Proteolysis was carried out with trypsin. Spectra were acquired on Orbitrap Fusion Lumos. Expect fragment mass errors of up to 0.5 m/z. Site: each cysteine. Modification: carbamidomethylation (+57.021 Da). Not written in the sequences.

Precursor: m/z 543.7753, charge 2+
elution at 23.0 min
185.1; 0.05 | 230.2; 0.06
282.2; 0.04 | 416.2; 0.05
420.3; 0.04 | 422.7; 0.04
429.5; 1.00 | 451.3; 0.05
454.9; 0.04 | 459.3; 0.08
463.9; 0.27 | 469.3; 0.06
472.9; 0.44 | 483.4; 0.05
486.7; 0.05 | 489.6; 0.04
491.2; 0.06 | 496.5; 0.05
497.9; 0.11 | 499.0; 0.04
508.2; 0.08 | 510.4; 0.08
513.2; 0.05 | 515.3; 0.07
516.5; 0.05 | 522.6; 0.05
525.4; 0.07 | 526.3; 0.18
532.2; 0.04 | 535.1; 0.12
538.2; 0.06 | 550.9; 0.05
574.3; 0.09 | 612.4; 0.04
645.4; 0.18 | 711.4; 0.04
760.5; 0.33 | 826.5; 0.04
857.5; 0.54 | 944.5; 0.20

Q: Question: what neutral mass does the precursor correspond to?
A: 1085.536 Da, obtained as 2 × (m/z − 1.00728).

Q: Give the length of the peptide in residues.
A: 11 residues in total.

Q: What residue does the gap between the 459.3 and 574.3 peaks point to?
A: They sit 115.0 apart, and that matches aspartate (D) (residue mass 115.0).

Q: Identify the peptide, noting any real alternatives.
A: AASPDADVNVK, high, 99%

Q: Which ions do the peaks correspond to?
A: y4 at 459.3, y5 +D at 574.3, y6 +A at 645.4, y7 +D at 760.5, y8 +P at 857.5, y8^2 at 429.5, y9 +S at 944.5, y9^2 at 472.9, y10^2 +A at 508.2, b3 +AAS at 230.2, b6 +PDA at 513.2, y9-18^2 at 463.9, precursor-18^2 at 535.1

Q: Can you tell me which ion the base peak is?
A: The ion at m/z 429.5 is y8^2, corresponding to the last 8 residues (PDADVNVK), charge 2+.

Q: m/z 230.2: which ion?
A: The m/z 230.2 peak is b3, meaning the first 3 residues (AAS), charge 1+.

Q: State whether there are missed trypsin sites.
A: Missed sites: 0.